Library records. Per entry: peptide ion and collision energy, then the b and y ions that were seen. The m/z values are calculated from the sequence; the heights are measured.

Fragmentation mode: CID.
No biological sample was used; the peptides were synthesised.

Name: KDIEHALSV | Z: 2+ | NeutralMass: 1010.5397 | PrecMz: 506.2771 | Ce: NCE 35
| Mass | rel_int | label |
| :-: | :-: | :-: |
| 894.47 | 5 | b8 |
| 883.45 | 17 | y8 |
| 807.44 | 57 | b7 |
| 768.43 | 5 | y7 |
| 694.35 | 26 | b6 |
| 655.34 | 4 | y6 |
| 623.31 | 17 | b5 |
| 526.30 | 9 | y5 |
| 486.26 | 6 | b4 |
| 447.74 | 100 | b8^2 |
| 404.22 | 55 | b7^2 |
| 389.24 | 12 | y4 |
| 357.21 | 4 | b3 |
| 347.68 | 15 | b6^2 |
| 318.20 | 16 | y3 |
| 312.16 | 3 | b5^2 |
| 244.13 | 3 | b2 |
| 205.12 | 33 | y2 |

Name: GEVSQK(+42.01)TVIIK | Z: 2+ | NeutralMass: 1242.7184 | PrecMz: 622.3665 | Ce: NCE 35
| Mass | rel_int | label |
| :-: | :-: | :-: |
| 1097.62 | 89 | b10 |
| 1057.66 | 10 | y9 |
| 984.54 | 54 | b9 |
| 958.59 | 97 | y8 |
| 871.45 | 69 | b8 |
| 772.38 | 19 | b7 |
| 743.50 | 42 | y6 |
| 671.34 | 20 | b6 |
| 593.86 | 10 | y10^2 |
| 573.40 | 39 | y5 |
| 549.31 | 6 | b10^2 |
| 529.33 | 100 | y9^2 |
| 501.23 | 16 | b5 |
| 492.77 | 5 | b9^2 |
| 479.80 | 58 | y8^2 |
| 472.35 | 27 | y4 |
| 436.28 | 7 | y7^2 |
| 386.70 | 1 | b7^2 |
| 373.28 | 59 | y3 |
| 287.20 | 1 | y5^2 |
| 286.14 | 16 | b3 |
| 260.20 | 29 | y2 |
| 187.07 | 7 | b2 |

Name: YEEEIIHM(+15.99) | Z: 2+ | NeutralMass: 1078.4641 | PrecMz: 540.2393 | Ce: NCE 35
| Mass | rel_int | label |
| :-: | :-: | :-: |
| 916.41 | 7 | y7 |
| 914.43 | 6 | b7 |
| 787.37 | 100 | y6 |
| 777.37 | 10 | b6 |
| 664.28 | 12 | b5 |
| 658.32 | 23 | y5 |
| 551.20 | 7 | b4 |
| 529.28 | 18 | y4 |
| 422.16 | 11 | b3 |
| 416.20 | 25 | y3 |
| 394.19 | 1 | y6^2 |
| 303.11 | 22 | y2 |
| 293.11 | 50 | b2 |
| 265.14 | 40 | y4^2 |
| 166.05 | 2 | y1 |

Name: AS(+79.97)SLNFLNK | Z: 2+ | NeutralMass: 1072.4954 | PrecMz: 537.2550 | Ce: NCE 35
| Mass | rel_int | label |
| :-: | :-: | :-: |
| 1002.47 | 1 | y8 |
| 927.40 | 20 | b8 |
| 835.47 | 51 | y7 |
| 813.35 | 20 | b7 |
| 748.44 | 24 | y6 |
| 700.27 | 19 | b6 |
| 635.35 | 100 | y5 |
| 553.20 | 24 | b5 |
| 521.31 | 91 | y4 |
| 501.74 | 16 | y8^2 |
| 439.16 | 29 | b4 |
| 418.24 | 11 | y7^2 |
| 374.24 | 61 | y3 |
| 326.07 | 10 | b3 |
| 261.16 | 75 | y2 |
| 239.04 | 17 | b2 |

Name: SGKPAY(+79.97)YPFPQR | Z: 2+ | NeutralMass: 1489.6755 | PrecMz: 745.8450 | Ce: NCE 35
| Mass | rel_int | label |
| :-: | :-: | :-: |
| 1316.57 | 2 | b11 |
| 1218.53 | 100 | y9 |
| 1121.48 | 5 | y8 |
| 1091.46 | 15 | b9 |
| 1050.44 | 8 | y7 |
| 944.39 | 1 | b8 |
| 847.34 | 10 | b7 |
| 807.41 | 23 | y6 |
| 702.33 | 3 | y11^2 |
| 684.28 | 15 | b6 |
| 673.82 | 14 | y10^2 |
| 644.35 | 18 | y5 |
| 609.77 | 30 | y9^2 |
| 547.30 | 2 | y4 |
| 441.25 | 2 | b5 |
| 400.23 | 15 | y3 |
| 370.21 | 1 | b4 |
| 273.16 | 5 | b3 |